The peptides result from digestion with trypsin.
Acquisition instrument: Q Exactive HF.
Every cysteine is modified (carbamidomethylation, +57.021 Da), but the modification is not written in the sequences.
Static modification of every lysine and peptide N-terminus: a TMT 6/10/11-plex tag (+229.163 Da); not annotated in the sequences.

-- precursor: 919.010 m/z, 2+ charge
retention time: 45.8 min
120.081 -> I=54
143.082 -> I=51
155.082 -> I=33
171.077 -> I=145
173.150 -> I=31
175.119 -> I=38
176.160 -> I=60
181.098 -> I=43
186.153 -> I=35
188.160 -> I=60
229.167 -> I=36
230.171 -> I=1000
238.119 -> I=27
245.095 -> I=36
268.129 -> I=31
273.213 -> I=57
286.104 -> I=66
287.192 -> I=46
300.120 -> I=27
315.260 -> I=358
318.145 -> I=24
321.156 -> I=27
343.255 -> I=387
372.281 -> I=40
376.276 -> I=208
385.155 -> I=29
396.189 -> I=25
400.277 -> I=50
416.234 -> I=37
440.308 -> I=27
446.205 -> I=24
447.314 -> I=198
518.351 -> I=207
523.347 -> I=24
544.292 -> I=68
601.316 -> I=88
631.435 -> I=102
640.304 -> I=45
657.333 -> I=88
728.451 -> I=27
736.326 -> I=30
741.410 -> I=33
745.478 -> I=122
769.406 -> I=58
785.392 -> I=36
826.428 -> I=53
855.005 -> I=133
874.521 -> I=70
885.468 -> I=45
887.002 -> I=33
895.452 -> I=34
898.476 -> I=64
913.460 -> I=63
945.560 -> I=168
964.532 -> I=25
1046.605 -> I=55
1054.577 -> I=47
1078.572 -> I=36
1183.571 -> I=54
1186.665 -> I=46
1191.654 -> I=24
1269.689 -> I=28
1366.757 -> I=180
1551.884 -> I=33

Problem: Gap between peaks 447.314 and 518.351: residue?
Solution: Peak-to-peak difference 71.037; matches alanine (A), residue mass 71.037.

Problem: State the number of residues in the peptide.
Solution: Length: 13 residues.

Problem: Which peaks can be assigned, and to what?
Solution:
y1	376.276
y2	447.314
y3	518.351
y4	631.435
y5	745.478
y6	874.521
y7	945.560
y8	1046.605
b1	343.255
b2	440.308
y5-NH3	728.451
y10-CH4SO	1186.665
b3-CH4SO	523.347
a1	315.260
precursor-CH4SO²⁺	887.002
tag ion	230.171

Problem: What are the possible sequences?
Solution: LPM(+15.99)GM(+15.99)TAENLAAK
Match probability: 0.90
Alternative assignments: n/a